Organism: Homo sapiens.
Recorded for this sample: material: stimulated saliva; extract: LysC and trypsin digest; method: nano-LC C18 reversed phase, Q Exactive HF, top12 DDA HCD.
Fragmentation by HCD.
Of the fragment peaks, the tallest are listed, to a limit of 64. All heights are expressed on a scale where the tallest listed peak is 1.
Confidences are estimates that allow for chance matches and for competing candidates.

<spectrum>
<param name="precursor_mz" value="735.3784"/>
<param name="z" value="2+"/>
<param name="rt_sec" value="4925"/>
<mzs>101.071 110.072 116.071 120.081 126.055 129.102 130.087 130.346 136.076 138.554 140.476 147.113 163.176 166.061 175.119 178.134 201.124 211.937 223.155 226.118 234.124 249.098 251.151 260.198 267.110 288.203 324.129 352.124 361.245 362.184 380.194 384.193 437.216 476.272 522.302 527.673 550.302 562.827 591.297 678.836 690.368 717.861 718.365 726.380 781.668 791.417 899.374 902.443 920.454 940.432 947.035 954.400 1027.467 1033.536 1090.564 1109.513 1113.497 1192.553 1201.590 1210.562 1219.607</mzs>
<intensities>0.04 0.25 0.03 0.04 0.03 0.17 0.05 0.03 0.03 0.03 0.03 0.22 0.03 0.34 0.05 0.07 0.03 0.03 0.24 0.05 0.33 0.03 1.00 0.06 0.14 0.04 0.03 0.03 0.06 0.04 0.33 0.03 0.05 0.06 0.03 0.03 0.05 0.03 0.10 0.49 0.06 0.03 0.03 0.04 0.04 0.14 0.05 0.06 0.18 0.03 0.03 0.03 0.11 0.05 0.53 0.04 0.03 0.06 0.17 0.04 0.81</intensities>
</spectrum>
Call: LHEGLETVDN[+0.9840]TLK, probability 99%
Species: Homo sapiens | Precursor neutral mass: 1468.742 Da | Residues whose order the peaks leave open: none
Matched peaks:
imm H 110.072
y1-H2O 129.102
y1-NH3 130.087
y1 147.113
internal TV 201.124
a2 223.155
internal HE-H2O 249.098
b2 251.151
y2 260.198
internal HE 267.110
internal HEG 324.129
y3 361.245
b3-H2O 362.184
b3 380.194
b4 437.216
y4 476.272
a5 522.302
b5 550.302
y5 591.297
y12++ 678.836
y6 690.368
precursor-H2O++ 726.380
y7 791.417
y8-H2O 902.443
y8 920.454
y9 1033.536
y10 1090.564
b10 1109.513
b11-H2O 1192.553
y11-H2O 1201.590
b11 1210.562
y11 1219.607